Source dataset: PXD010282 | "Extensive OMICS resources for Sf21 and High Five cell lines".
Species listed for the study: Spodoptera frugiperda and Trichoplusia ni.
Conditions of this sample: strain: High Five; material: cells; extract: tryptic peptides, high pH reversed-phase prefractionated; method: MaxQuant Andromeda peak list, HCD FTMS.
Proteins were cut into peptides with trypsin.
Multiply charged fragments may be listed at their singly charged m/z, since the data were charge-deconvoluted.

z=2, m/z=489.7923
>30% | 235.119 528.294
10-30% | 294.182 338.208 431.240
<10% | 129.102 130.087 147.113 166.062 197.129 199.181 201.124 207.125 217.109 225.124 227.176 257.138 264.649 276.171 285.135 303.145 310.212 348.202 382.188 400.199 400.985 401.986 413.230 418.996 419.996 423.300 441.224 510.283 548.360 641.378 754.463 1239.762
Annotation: 129.10 (y1-H2O) | 130.09 (y1-NH3) | 147.11 (y1) | 197.13 (a2) | 199.18 (internal LL-CO) | 207.13 (internal PH-CO) | 225.12 (b2) | 227.18 (internal LL) | 235.12 (internal PH) | 257.14 (internal HF-CO) | 264.65 (y4++) | 276.17 (y2-H2O) | 285.14 (internal HF) | 294.18 (y2) | 310.21 (a3) | 338.21 (b3) | 348.20 (internal IPH) | 382.19 (internal PHF) | 413.23 (y3-H2O) | 431.24 (y3) | 510.28 (y4-H2O) | 528.29 (y4) | 641.38 (y5) | 754.46 (y6)
Candidates:
1. [Gln->pyro-Glu]-QLLIPHFK (very high, 99%)
Calculated mass: 977.5698 Da
Mass error: +0.2 ppm
Bond coverage: 6 of 7